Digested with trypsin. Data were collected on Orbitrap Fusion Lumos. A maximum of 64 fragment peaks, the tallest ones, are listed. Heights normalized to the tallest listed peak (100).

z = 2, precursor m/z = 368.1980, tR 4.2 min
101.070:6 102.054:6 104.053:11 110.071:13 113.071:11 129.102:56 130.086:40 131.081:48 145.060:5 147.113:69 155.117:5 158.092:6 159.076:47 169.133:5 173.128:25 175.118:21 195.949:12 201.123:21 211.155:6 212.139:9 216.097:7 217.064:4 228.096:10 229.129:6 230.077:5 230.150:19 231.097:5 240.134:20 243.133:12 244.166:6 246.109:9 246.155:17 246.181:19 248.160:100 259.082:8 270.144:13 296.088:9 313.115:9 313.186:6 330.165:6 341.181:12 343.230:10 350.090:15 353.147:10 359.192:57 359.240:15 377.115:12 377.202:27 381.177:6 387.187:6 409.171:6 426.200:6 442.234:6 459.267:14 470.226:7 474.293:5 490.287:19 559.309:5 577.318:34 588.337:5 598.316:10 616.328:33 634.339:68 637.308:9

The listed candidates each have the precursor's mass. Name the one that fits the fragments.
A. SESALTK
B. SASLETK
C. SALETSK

SASLETK, choice B.

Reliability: secure
Explained peaks:
y1 147.113
y2 248.160
y3 377.202
y4 490.287
y5 577.318
b2 159.076
b3 246.109
b4 359.192
y1-H2O 129.102
y1-NH3 130.086
y2-H2O 230.150
y5-H2O 559.309
b3-H2O 228.096
b4-H2O 341.181
b5-H2O 470.226
a2 131.081
int SL-CO 173.128
int SL 201.123
int ET 231.097
int LE 243.133
int SLE 330.165
imm E 102.054